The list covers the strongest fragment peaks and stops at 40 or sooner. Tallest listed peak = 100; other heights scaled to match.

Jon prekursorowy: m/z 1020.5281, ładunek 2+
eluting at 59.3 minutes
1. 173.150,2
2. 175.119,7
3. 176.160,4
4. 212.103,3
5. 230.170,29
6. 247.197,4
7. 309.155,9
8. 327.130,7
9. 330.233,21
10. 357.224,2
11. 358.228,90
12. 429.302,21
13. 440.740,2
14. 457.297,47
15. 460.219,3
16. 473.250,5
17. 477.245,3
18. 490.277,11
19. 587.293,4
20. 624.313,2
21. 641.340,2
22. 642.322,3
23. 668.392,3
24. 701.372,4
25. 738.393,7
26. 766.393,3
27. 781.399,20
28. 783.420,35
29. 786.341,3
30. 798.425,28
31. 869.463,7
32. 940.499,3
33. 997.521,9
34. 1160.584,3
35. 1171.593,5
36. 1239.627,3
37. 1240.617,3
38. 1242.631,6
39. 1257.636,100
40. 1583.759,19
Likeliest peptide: (tmt)-QVPNDPYGAAPPNPAFR 99%
Mods: a TMT 6/10/11-plex tag on the N-terminus
Chemical formula: C90[13C]4H139N24[15N]O26
Monoisotopic mass: 2039.0428 Da
Explained intensity: 94%
Bonds covered: 12 of 16
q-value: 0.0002
Annotated peaks:
- y1, 175.119
- int PN, 212.103
- intact tag, 230.170
- int PPN, 309.155
- int PND, 327.130
- a1, 330.233
- b1, 358.228
- a2, 429.302
- b2, 457.297
- int PYGAA, 460.219
- y4-NH3, 473.250
- int PPNPA, 477.245
- y4, 490.277
- y5-NH3, 587.293
- int PPNPAF, 624.313
- b4, 668.392
- y6, 701.372
- b5-NH3, 766.393
- y7-NH3, 781.399
- b5, 783.420
- y7, 798.425
- y8, 869.463
- y9, 940.499
- y10, 997.521
- y11, 1160.584
- b9, 1171.593
- y12-NH3, 1240.617
- b10, 1242.631
- y12, 1257.636
- y15, 1583.759

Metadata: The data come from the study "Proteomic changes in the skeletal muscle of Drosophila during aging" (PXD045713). Taxonomy: Drosophila melanogaster. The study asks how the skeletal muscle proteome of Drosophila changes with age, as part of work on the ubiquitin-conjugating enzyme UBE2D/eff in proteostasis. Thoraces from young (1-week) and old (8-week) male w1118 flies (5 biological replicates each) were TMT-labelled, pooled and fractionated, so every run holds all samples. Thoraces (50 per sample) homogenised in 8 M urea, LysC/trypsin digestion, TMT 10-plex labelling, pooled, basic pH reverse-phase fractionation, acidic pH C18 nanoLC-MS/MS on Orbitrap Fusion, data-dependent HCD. The sample was digested using trypsin. Mass spectrometer Orbitrap Fusion, fragmentation HCD.